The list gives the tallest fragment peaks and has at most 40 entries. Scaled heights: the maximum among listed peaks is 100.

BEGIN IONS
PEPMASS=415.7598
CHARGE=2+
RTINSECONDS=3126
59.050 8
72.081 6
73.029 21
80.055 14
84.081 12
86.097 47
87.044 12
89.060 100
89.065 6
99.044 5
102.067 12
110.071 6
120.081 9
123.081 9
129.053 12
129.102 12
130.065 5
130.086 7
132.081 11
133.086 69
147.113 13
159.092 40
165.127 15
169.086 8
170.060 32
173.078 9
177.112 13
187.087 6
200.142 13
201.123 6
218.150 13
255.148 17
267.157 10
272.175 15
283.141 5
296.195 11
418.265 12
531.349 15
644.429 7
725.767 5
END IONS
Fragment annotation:
147.113 y(1)
218.150 y(2)
418.265 y(4)
531.349 y(5)
644.429 y(6)
129.102 y(1)-18
130.086 y(1)-17
201.123 y(2)-17
272.175 a(2)
84.081 immonium K-17
86.097 immonium L/I
159.092 immonium W
Best candidate: WLLSLAK
Probability: 0.95
Chemical formula: C41H67N9O9
Matched intensity: 31%
Backbone bonds with an ion: 5 of 6
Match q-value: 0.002
Measured neutral mass: 829.505 Da
Stretches of unproven order: S4-L5

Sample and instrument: The sample is from Canis lupus familiaris. Conditions of this sample: strain: MDCK; material: cells; genotype: FLAG-tagged ASK1 stable expression with tetracycline-inducible Scrib shRNA; extract: biotin switch, anti-FLAG immunoprecipitation of ASK1, trypsin digest. Protease: trypsin. Measurements were performed with Q Exactive as the instrument.